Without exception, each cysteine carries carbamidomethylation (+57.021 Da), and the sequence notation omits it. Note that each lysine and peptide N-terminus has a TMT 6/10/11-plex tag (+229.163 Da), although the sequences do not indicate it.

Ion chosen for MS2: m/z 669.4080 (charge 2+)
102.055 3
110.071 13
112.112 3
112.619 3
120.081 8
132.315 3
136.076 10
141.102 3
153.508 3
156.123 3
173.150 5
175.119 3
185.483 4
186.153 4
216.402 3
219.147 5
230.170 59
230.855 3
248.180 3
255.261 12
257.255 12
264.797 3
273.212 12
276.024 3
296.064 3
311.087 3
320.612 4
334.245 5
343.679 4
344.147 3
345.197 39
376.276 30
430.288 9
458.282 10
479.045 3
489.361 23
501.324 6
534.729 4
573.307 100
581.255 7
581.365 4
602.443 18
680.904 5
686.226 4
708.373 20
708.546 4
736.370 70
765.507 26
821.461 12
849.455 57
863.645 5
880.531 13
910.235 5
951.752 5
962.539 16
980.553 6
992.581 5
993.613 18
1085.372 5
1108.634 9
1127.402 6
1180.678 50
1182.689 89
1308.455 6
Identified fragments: 136.076 imm(Y); 230.170 whole tag; 345.197 b1+; 376.276 y1+; 430.288 a2+; 458.282 b2+; 489.361 y2+; 573.307 b3+; 602.443 y3+; 708.373 a4+; 736.370 b4+; 765.507 y4+; 821.461 a5+; 849.455 b5+; 880.531 y5+; 962.539 b6+; 993.613 y6+
Proposed sequence: DIDYLLK (99%)
Modified residues: only the fixed ones | Calculated monoisotopic mass: 1336.8008 Da | Precursor error: +0.5 ppm | Precursor neutral mass: 1336.801 Da | Order not shown by the fragments: none

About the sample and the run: Taxonomy: Mytilus galloprovincialis. The digesting enzyme was trypsin. Acquisition was done on LTQ Orbitrap Elite.